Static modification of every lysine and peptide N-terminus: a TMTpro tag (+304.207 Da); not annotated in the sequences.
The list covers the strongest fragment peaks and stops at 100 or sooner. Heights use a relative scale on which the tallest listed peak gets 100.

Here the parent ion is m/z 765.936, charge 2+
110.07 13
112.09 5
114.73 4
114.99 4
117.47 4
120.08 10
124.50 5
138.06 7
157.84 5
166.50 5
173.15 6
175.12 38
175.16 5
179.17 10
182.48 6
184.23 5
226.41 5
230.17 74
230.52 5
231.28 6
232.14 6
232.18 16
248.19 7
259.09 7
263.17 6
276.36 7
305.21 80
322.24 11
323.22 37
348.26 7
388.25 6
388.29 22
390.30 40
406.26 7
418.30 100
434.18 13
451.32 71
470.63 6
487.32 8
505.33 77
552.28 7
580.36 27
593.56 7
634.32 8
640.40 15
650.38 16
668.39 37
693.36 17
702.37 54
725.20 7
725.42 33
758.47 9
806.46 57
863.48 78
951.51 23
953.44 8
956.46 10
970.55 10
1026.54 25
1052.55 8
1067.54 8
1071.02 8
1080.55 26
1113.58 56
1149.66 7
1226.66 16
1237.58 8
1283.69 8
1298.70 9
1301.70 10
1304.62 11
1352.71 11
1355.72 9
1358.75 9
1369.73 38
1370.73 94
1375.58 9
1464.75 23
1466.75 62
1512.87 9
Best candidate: LSYGPEEK, probability 99%
PTMs: only the fixed ones
Formula: C57[13C]14H113N11[15N]4O21
Protein: Alpha-aminoadipic semialdehyde synthase, mitochondrial (Aass, Q99K67)
Position in protein: 826-833
Organism: Mus musculus
Neutral mass: 1529.857 Da
Peaks accounted for:
ion	m/z
internal EE	259.09
tag ion	305.21
a1	390.30
b1	418.30
y1	451.32
b2-18	487.32
b2	505.33
y2	580.36
a3	640.40
b3-18	650.38
b3	668.39
b4	725.42
y4	806.46
y5	863.48
b6	951.51
y6	1026.54
a7	1052.55
b7	1080.55
y7	1113.58

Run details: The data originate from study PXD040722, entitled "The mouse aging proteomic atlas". The sample originates from Mus musculus. Sample details: strain: C57BL/6J; genotype: wild type; mixed in run: ages 6, 15, 24 and 30 months. The protease here was trypsin. The data come from Orbitrap Fusion Lumos.